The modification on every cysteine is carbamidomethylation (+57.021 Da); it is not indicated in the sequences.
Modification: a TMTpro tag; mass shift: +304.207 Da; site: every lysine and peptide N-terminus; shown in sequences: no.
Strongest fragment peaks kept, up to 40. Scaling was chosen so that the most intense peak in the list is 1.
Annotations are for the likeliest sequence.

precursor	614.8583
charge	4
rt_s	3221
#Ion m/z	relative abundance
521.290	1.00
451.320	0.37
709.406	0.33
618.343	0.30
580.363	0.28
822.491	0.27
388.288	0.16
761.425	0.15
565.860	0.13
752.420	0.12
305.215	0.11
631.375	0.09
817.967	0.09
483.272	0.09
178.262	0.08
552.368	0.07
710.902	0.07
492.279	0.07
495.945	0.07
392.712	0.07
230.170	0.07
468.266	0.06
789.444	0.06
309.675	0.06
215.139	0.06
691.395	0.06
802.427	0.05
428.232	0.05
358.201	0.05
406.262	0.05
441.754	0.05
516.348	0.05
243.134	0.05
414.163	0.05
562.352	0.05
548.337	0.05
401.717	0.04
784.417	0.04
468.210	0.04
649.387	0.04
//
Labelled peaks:
451.320 y1
580.363 y2
709.406 y3
822.491 y4
406.262 b1
521.290 b2
618.343 b3
802.427 b5
710.902 b8²⁺
761.425 b9²⁺
817.967 b10²⁺
562.352 y2-H2O
691.395 y3-H2O
784.417 b5-H2O
752.420 b9-H2O²⁺
215.139 internal-TL
243.134 internal-LE
468.210 internal-PPSAD
548.337 internal-DK
631.375 internal-DKT-H2O
649.387 internal-DKT
305.215 tag ion
What it could be:
1. TDPPSADKTLLEEK (99%)
Modifications: only the fixed ones | Chemical formula: C90[13C]21H185N19[15N]6O35 | Monoisotopic mass: 2455.3992 Da | Precursor error: +2.0 ppm | Bond coverage: 10 of 13 | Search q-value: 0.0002 | Taxon: Mus musculus | Measured neutral mass: 2455.404 Da | Order not shown by the fragments: P4-S5, A6-K8

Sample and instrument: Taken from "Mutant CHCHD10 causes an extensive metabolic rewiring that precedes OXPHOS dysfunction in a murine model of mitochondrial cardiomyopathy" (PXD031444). The sample was prepared from Mus musculus. Sample details: material: heart. Digestion of the proteins employed trypsin. Data were collected with HCD fragmentation on Orbitrap Fusion Lumos.